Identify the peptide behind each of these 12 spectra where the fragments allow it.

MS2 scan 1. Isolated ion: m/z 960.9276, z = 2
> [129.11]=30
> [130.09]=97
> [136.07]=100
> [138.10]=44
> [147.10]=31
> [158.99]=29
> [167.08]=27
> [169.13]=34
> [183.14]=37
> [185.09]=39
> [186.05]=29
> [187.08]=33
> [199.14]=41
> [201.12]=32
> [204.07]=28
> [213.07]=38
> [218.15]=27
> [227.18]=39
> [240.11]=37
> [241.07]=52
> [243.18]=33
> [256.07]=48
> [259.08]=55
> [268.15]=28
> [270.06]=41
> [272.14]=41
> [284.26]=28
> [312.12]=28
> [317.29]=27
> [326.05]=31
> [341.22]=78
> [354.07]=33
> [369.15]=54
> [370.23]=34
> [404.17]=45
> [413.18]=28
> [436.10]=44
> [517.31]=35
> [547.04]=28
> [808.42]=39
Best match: S[+79.9663]WIEEQEMGSFLSVAK
Probability correct: 0.98
Mods: phosphorylation on S1 | Theoretical neutral mass: 1919.8376 Da | Protein match: Cytosol aminopeptidase (Lap3, Q9CPY7)
Annotation:
147.10 y1
218.15 y2
317.29 y3
404.17 y4
517.31 y5
808.42 y8
354.07 b2
129.11 y1-H2O
256.07 b2-H3PO4
369.15 b3-H3PO4
326.05 a2
158.99 imm. W

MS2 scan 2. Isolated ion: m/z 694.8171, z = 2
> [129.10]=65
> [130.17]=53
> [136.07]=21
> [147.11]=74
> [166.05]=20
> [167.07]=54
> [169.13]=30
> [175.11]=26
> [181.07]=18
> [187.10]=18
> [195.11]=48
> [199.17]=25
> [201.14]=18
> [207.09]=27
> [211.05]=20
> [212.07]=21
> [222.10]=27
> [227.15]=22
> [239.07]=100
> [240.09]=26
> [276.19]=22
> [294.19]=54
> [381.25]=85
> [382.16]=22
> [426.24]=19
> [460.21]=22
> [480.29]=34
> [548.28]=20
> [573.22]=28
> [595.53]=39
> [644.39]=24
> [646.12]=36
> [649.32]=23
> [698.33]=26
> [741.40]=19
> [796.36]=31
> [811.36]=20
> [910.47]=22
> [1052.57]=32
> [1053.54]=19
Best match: THS[+79.9663]DQFLVSFK
Probability correct: 0.99
Mods: phosphorylation on S3 | Theoretical neutral mass: 1387.6173 Da | Protein match: ATP synthase F(1) complex subunit gamma, mitochondrial (Atp5f1c, Q91VR2)
Annotation:
147.11 y1
294.19 y2
381.25 y3
480.29 y4
644.39 y10²⁺
239.07 b2
649.32 b5
796.36 b6
548.28 b9²⁺
129.10 y1-H2O
1052.57 y9-H3PO4
595.53 y10-H3PO4²⁺
222.10 b2-NH3
698.33 b6-H3PO4
811.36 b7-H3PO4
910.47 b8-H3PO4
211.05 a2
276.19 y2-H2O or b5-H3PO4²⁺
646.12 precursor-H3PO4²⁺
382.16 y3 13C
1053.54 y9-H3PO4 13C

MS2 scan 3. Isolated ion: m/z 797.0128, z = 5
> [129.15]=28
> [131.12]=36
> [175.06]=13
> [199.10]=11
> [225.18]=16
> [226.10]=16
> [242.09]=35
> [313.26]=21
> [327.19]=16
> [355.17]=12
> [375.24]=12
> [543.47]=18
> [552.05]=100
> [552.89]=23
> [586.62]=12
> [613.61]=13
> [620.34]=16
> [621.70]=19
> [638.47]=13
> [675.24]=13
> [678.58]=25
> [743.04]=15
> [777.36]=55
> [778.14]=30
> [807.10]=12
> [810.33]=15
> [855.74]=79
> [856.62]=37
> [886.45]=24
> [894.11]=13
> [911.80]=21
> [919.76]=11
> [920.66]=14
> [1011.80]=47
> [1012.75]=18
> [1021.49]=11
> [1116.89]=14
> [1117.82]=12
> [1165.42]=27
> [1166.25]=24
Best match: no reliable match

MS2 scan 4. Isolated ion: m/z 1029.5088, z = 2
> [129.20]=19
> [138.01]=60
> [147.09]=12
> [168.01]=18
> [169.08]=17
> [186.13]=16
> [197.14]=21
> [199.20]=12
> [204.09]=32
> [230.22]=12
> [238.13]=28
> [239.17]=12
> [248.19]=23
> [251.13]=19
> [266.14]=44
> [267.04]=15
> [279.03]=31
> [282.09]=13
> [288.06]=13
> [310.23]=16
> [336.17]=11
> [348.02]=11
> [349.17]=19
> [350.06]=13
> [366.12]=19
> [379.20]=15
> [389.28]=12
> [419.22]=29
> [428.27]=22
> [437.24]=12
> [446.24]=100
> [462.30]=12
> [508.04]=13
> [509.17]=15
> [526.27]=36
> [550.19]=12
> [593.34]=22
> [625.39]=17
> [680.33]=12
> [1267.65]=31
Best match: no confident match

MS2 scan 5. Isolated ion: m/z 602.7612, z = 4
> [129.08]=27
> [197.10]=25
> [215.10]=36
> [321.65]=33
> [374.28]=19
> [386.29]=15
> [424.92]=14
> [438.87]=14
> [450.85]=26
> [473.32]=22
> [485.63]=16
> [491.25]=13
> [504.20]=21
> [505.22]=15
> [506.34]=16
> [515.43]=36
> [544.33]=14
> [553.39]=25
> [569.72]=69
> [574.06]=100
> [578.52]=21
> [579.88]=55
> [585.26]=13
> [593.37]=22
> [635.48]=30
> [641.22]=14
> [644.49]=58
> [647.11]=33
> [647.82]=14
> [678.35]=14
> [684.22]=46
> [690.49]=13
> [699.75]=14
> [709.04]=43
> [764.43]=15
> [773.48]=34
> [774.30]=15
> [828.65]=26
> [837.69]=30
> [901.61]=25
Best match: ELEHKQEEEEEEEERLS[+79.9663]R
Probability correct: 0.99
Mods: phosphorylation on S17 | Theoretical neutral mass: 2407.0177 Da | Protein match: Chromogranin-A (Chga, P26339)
Annotation:
641.22 b10²⁺
593.37 y4-H2O
321.65 y5-H3PO4²⁺
386.29 y6-H3PO4²⁺
450.85 y7-H3PO4²⁺
515.43 y8-H3PO4²⁺
579.88 y9-H3PO4²⁺
644.49 y10-H3PO4²⁺
709.04 y11-H3PO4²⁺
773.48 y12-H3PO4²⁺
837.69 y13-H3PO4²⁺
901.61 y14-H3PO4²⁺
491.25 b4-H2O
215.10 a2
578.52 precursor-H3PO4⁴⁺

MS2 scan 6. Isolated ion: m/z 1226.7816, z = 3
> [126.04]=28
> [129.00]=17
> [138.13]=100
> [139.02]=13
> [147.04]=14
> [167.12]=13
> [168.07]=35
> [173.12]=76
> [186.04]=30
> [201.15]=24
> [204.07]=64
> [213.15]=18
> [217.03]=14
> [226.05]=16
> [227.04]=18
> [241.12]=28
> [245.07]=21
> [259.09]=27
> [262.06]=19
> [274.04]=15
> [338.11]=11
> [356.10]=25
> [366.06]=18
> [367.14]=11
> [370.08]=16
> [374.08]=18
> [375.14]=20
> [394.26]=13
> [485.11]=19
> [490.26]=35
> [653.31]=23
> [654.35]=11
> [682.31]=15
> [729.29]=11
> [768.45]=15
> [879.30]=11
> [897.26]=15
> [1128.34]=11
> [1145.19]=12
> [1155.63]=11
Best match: unknown

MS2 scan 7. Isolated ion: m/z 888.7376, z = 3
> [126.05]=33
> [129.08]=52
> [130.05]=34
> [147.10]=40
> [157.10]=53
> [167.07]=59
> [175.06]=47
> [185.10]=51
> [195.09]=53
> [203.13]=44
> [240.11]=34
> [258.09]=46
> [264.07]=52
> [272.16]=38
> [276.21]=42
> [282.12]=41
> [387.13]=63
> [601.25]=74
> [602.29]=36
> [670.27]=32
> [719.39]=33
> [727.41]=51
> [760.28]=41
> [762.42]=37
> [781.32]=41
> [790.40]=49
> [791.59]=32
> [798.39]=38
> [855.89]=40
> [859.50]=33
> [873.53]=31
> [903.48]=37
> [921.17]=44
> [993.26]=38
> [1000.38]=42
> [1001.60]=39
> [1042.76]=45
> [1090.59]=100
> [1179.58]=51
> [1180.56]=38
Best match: no reliable match

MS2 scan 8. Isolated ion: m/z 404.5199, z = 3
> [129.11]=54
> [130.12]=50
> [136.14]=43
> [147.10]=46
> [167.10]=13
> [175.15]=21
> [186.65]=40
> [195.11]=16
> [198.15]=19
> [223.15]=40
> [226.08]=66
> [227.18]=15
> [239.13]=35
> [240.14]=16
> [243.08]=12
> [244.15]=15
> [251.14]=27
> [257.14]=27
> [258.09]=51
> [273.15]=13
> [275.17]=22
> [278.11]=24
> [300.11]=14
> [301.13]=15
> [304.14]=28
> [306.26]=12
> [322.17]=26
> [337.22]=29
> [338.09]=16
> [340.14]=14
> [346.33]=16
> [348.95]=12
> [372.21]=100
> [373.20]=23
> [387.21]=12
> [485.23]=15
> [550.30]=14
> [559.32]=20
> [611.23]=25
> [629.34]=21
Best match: TTHYGS[+79.9663]LPQK
Probability correct: 0.85
Runners-up: TT[+79.9663]HYGSLPQK 0.10
Positional isomers that this scan does not fully resolve.
Mods: phosphorylation on S6 | Theoretical neutral mass: 1210.5384 Da | Protein match: Myelin basic protein (Mbp, P04370)
Annotation, assuming the first:
147.10 y1
275.17 y2
186.65 y3²⁺
340.14 b3
129.11 y1-H2O
257.14 y2-H2O
306.26 y6-H3PO4²⁺
322.17 b3-H2O
629.34 b6-H3PO4
175.15 a2
485.23 y4 or b4-H2O
136.14 imm. Y

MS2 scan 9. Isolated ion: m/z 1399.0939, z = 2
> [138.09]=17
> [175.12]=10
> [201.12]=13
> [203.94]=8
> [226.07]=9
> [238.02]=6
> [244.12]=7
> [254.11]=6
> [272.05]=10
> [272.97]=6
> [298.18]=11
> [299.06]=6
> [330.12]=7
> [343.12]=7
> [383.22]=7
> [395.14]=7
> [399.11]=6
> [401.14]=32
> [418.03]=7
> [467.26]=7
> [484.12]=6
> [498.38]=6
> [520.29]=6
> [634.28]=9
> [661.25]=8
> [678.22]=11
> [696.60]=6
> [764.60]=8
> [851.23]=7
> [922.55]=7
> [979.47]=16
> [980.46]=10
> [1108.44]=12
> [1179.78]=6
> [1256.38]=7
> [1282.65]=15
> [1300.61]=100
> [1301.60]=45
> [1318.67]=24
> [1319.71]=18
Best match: no peptide assigned

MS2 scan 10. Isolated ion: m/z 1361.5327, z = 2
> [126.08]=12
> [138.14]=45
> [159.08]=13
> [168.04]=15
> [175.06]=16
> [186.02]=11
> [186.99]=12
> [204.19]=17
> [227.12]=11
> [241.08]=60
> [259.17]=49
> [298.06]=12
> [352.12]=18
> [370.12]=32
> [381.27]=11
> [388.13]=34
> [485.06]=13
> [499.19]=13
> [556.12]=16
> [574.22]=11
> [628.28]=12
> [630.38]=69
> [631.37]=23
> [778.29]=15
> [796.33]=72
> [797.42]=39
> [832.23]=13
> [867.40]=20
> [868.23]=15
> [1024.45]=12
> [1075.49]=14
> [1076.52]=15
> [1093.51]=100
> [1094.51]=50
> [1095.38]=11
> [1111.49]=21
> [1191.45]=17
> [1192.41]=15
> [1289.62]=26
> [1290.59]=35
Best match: none found

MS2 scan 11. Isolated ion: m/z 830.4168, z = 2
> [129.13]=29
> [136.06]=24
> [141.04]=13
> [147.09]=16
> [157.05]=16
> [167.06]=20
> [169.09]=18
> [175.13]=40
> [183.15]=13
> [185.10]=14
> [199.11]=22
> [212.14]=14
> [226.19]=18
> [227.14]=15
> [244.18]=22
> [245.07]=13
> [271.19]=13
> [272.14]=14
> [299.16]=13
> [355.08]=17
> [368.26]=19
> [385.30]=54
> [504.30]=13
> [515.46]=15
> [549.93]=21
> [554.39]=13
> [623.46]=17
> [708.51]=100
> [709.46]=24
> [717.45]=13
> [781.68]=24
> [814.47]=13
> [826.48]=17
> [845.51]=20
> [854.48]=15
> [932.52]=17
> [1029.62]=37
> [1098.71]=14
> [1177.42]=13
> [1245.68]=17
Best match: GASTFS[+79.9663]PSHPLLPLR
Probability correct: 0.99
Mods: phosphorylation on S6 | Theoretical neutral mass: 1658.8182 Da | Protein match: Calmodulin-regulated spectrin-associated protein 1 (Camsap1, A2AHC3)
Annotation:
175.13 y1
385.30 y3
708.51 y6
845.51 y7
932.52 y8
1029.62 y9
515.46 y9²⁺
129.13 b2
157.05 y1-H2O
271.19 y2-NH3
368.26 y3-NH3
1098.71 y10-H3PO4
549.93 y10-H3PO4²⁺
1245.68 y11-H3PO4
623.46 y11-H3PO4²⁺
199.11 b3-NH3
299.16 b4-H2O
854.48 b9-H3PO4
717.45 y13-H3PO4²⁺ or b8-H3PO4
781.68 precursor-H3PO4²⁺
709.46 y6 13C

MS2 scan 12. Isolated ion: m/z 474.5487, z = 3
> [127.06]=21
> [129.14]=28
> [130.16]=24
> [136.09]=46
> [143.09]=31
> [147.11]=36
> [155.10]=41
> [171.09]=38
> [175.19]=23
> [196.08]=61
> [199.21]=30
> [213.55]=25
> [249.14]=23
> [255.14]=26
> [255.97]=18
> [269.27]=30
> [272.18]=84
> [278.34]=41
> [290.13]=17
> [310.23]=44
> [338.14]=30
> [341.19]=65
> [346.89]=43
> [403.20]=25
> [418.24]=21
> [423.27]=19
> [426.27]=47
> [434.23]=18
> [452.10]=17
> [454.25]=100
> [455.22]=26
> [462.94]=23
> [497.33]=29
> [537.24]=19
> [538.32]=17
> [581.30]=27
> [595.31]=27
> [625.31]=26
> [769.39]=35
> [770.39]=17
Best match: RDS[+79.9663]LTGSSDLYK
Probability correct: 0.85
Runners-up: RDSLT[+79.9663]GSSDLYK 0.10
Positional isomers that this scan does not fully resolve.
Mods: phosphorylation on S3 | Theoretical neutral mass: 1420.6235 Da | Protein match: Pumilio homolog 1 (Pum1, Q80U78)
Annotation, assuming the first:
147.11 y1
310.23 y2
423.27 y3
538.32 y4
625.31 y5
769.39 y7
272.18 b2
255.14 b2-NH3
341.19 b3-H3PO4
171.09 b3-H3PO4²⁺
454.25 b4-H3PO4
278.34 b5-H3PO4²⁺
129.14 a1 or y1-H2O
136.09 imm. Y
455.22 b4-H3PO4 13C
770.39 y7 13C

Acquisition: The sample was taken from Mus musculus. Note that the instrument was Orbitrap Fusion Lumos. Low-resolution MS/MS; allow 0.5 m/z on fragment masses.